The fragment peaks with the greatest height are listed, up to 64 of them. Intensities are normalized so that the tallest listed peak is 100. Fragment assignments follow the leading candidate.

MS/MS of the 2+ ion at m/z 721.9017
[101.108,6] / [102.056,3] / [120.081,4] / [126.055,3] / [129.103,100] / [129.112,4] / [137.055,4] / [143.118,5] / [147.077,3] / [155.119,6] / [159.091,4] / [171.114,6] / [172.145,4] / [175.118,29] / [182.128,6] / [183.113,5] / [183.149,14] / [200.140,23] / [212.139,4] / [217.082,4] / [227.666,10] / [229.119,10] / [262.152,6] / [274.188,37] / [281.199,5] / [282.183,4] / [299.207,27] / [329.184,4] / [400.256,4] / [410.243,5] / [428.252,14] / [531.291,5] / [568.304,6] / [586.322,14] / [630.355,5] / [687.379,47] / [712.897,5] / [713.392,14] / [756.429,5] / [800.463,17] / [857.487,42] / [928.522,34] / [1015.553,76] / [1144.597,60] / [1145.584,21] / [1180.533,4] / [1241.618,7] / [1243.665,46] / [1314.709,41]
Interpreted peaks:
| m/z | ion |
|---|---|
| 175.118 | y(1) +R |
| 274.188 | y(2) +V |
| 531.291 | y(4) +QE |
| 630.355 | y(5) +V |
| 687.379 | y(6) +G |
| 800.463 | y(7) +I |
| 857.487 | y(8) +G |
| 928.522 | y(9) +A |
| 1015.553 | y(10) +S |
| 1144.597 | y(11) +E |
| 1243.665 | y(12) +V |
| 1314.709 | y(13) +A |
| 200.140 | b(2) +KA |
| 299.207 | b(3) +V |
| 428.252 | b(4) +E |
| 586.322 | b(6) +SA |
| 756.429 | b(8) +GI |
| 182.128 | b(2)-H2O |
| 183.113 | b(2)-NH3 |
| 281.199 | b(3)-H2O |
| 282.183 | b(3)-NH3 |
| 410.243 | b(4)-H2O |
| 568.304 | b(6)-H2O |
| 101.108 | a(1) |
| 172.145 | a(2) |
| 400.256 | a(4) |
| 712.897 | prec-H2O(2+) |
| 713.392 | prec-NH3(2+) |
| 143.118 | int AV-CO |
| 171.114 | int AV |
| 217.082 | int ES |
| 229.119 | int VE |
| 329.184 | int SAGI |
| 102.056 | immonium E |
| 129.112 | immonium R |
Peptide: KAVESAGIGVQEVR
Certainty: 99%
Molecular formula: C61H107N19O21; Precursor error: -0.0 ppm; Taxon: Myxococcus xanthus; Neutral mass: 1441.789 Da; Order taken from the database: Q11-E12

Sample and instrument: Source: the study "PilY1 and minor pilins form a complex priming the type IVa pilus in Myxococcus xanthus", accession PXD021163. The origin of the sample is Myxococcus xanthus DK 1622. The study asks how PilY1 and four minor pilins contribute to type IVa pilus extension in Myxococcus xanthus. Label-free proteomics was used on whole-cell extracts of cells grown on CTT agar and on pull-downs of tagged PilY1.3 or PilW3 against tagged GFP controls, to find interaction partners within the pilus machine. Sample details: strain: DK1622 derivative. Digested with trypsin. Instrument used: Q Exactive.